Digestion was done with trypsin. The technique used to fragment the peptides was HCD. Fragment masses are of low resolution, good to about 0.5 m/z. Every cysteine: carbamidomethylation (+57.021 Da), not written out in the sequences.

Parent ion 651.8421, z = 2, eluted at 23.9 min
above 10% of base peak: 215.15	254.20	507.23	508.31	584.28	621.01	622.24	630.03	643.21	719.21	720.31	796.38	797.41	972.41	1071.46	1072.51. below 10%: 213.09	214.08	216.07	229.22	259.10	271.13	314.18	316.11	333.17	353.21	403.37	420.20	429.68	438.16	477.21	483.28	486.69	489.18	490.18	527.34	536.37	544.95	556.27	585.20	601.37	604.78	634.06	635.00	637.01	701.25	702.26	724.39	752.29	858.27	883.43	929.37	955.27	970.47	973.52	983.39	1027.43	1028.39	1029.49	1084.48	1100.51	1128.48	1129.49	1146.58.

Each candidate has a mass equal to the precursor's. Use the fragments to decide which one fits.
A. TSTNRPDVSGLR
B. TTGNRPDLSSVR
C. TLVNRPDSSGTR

TLVNRPDSSGTR, choice C. Matching b and y ions: 4 for A, 6 for B and 16 for C.

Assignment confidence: 0.99
Fragment ions:
- y3, 333.17
- y4, 420.20
- y5, 507.23
- y6, 622.24
- y7, 719.21
- y8^2+, 438.16
- y10^2+, 544.95
- y11^2+, 601.37
- b2, 215.15
- b3, 314.18
- b5, 584.28
- b7, 796.38
- b8, 883.43
- b9, 970.47
- b10, 1027.43
- b11, 1128.48
- y2-NH3, 259.10
- y3-NH3, 316.11
- y5-H2O, 489.18
- y7-H2O, 701.25
- y8-NH3, 858.27
- y9-NH3, 972.41
- y10-NH3, 1071.46
- a5, 556.27
- a11, 1100.51
- prec-H2O^2+, 643.21
- y5 13C, 508.31
- b5 13C, 585.20
- y7 13C, 720.31
- b7 13C, 797.41
- y9-NH3 13C, 973.52
- y10-NH3 13C, 1072.51
- b11 13C, 1129.49